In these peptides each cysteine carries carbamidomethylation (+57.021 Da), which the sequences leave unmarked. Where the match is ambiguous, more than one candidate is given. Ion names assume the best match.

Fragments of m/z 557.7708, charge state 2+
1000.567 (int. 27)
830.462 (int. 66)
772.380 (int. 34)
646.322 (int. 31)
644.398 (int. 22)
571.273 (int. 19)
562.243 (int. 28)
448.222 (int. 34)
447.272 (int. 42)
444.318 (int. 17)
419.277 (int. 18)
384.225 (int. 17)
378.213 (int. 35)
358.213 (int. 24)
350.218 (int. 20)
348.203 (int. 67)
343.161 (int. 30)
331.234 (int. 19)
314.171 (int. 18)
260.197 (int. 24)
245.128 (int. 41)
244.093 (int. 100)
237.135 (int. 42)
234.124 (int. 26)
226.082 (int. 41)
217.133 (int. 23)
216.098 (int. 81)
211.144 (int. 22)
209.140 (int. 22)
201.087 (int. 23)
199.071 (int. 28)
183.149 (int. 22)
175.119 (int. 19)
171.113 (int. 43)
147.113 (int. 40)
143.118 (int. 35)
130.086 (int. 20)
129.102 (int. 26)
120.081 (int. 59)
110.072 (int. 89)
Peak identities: 562.24 is y4, 772.38 is y6, 244.09 is b2, 343.16 is b3, 226.08 is b2-H2O, 216.10 is a2, 348.20 is internal PLH, 350.22 is internal LHV, 447.27 is internal VPLH, 110.07 is immonium H, 120.08 is immonium F
First choice: NEVPLHVCF [tentative, 40%] or another sequence or form [tentative, 60%]
Observed mass: 1113.527 Da

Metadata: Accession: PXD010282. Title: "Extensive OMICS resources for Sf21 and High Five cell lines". Organisms in this study: Spodoptera frugiperda and Trichoplusia ni. Sample conditions: strain: Sf21; material: cells; extract: tryptic peptides, high pH reversed-phase prefractionated; method: MaxQuant Andromeda peak list, HCD FTMS. The enzyme used for digestion was trypsin. Where isotope peaks gave a fragment's charge, it was converted to its singly charged m/z.